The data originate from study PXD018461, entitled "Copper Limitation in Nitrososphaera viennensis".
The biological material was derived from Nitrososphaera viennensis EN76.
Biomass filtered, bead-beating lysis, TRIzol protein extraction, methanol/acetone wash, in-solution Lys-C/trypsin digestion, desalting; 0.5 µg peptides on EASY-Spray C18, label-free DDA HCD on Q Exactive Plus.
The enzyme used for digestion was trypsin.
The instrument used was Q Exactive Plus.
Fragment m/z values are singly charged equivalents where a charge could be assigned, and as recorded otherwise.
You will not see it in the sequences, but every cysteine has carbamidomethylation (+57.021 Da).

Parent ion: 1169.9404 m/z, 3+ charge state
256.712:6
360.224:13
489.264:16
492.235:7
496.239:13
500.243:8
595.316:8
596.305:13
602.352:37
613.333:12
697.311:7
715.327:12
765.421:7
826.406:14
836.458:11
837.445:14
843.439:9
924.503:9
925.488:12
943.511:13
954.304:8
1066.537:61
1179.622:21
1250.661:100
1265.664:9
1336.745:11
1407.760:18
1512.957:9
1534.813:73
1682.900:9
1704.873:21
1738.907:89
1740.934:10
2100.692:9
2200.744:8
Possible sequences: {"VQGNTIVMVPSESLNSIGFGNLALTEAYLENVK": "90%"}
Modifications: none; Elemental formula: C155H251N39O51S; Theoretical neutral mass: 3506.7967 Da; Explained intensity: 77%; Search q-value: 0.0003; Protein match: Stomatin-like protein (NVIE_014050, A0A060HG84); Residues: 269-301; Protein's organism: Nitrososphaera viennensis; Neutral mass: 3506.799 Da; Stretches of unproven order: Q2-T5, V7-M8, V9-I17, G18-F19, G20-L22, T25-E26, N31-K33
Labelled peaks:
- y_3 +NVK, 360.224
- y_4 +E, 489.264
- y_5 +L, 602.352
- y_6 +Y, 765.421
- y_7 +A, 836.458
- y_9 +TE, 1066.537
- y_10 +L, 1179.622
- y_11 +A, 1250.661
- y_14 +GNL, 1534.813
- y_16 +GF, 1738.907
- y_32²⁺, 1704.873
- b_5, 500.243
- b_6 +I, 613.333
- b_8 +VM, 843.439
- b_6-H2O, 595.316
- b_6-NH3, 596.305
- b_8-NH3, 826.406
- b_9-H2O, 924.503
- b_9-NH3, 925.488